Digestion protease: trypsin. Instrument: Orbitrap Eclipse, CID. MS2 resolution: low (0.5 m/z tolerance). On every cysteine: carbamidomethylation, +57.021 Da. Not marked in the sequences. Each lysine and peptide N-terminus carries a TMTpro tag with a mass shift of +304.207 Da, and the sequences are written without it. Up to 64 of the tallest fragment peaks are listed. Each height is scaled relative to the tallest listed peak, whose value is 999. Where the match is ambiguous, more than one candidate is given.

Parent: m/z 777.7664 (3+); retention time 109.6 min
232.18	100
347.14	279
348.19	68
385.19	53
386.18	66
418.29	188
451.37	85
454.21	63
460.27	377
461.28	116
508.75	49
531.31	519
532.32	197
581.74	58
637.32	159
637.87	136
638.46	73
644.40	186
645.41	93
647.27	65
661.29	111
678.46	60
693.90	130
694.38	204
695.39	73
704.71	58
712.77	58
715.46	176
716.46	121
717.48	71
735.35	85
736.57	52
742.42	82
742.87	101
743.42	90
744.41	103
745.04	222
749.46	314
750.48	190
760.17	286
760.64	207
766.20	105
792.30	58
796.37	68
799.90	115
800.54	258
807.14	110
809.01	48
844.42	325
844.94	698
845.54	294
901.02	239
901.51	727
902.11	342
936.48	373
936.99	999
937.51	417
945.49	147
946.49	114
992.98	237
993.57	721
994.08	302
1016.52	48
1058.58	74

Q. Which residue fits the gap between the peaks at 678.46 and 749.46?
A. Delta = 71.00; match: alanine (A) (residue mass 71.04).

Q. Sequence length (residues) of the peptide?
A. Residue count: 20.

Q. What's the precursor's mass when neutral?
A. 2330.277 Da, i.e. (m/z − 1.00728) × 3.

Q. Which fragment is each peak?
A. 232.18 y2 +GR, 347.14 y3 +D, 460.27 y4 +L, 531.31 y5 +A, 644.40 y6 +L, 715.46 y7 +A, 844.42 y8 +E, 945.49 y9 +T, 1058.58 y10 +L, 743.42 y15++, 418.29 b1 +L, 678.46 b3 +PY, 749.46 b4 +A, 1016.52 b7 +PGL, 637.32 b10++ +ADA, 694.38 b11++ +L, 744.41 b12++ +T, 809.01 b13++ +E, 844.94 b14++ +A, 901.51 b15++ +L, 936.99 b16++ +A, 992.98 b17++ +L, 461.28 y4 13C, 532.32 y5 13C, 645.41 y6 13C, 750.48 b4 13C, 946.49 y9 13C

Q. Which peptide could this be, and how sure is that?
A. LPYAPGLADALTEALALDGR
Match probability: 0.99

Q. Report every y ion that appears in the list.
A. y2, y3, y4, y5, y6, y7, y8, y9, y10 and y15.

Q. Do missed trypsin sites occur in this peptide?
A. Count: 0.

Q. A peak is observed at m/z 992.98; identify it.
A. Ion: b17++. m/z: 992.98. Corresponds to the first 17 residues (LPYAPGLADALTEALAL), charge 2+.